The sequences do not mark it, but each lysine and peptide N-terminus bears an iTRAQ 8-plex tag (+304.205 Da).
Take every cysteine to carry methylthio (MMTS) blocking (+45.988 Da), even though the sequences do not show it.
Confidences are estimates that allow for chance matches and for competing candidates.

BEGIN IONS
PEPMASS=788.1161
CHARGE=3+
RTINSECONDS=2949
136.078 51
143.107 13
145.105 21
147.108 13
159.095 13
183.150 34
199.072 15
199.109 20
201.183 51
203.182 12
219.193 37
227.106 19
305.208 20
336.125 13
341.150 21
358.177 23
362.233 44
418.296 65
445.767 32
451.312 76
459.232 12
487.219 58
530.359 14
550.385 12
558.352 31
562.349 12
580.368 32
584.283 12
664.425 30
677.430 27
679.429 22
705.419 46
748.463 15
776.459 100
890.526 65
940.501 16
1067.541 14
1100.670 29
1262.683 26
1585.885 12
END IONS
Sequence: GPVFAPPYEPLPENVK - 0.99
Modifications: only the fixed ones
Elemental formula: C98[13C]14H172N24[15N]2O29
Calculated monoisotopic mass: 2361.3194 Da
Error: +3.0 ppm
Backbone bonds with an ion: 9 of 15
Protein: DNA topoisomerase 1 (TOP1, P11387)
Organism: Homo sapiens
Fragment assignments: y1 at 451.312, y2 at 550.385, y3 at 664.425, y5 at 890.526, y5^2+ at 445.767, y7 at 1100.670, b1 at 362.233, b3 at 558.352, b4 at 705.419, b5 at 776.459, b9 at 1262.683, a3 at 530.359, a4 at 677.430, a5 at 748.463, internal PPY at 358.177, internal PPYE at 487.219, imm. Y at 136.078

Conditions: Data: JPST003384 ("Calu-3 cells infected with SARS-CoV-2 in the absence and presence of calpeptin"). The sample was prepared from Homo sapiens. Recorded for this sample: strain: Calu-3; material: cells. Proteins were cut into peptides with trypsin. The experiment used TripleTOF 5600 as its mass spectrometer.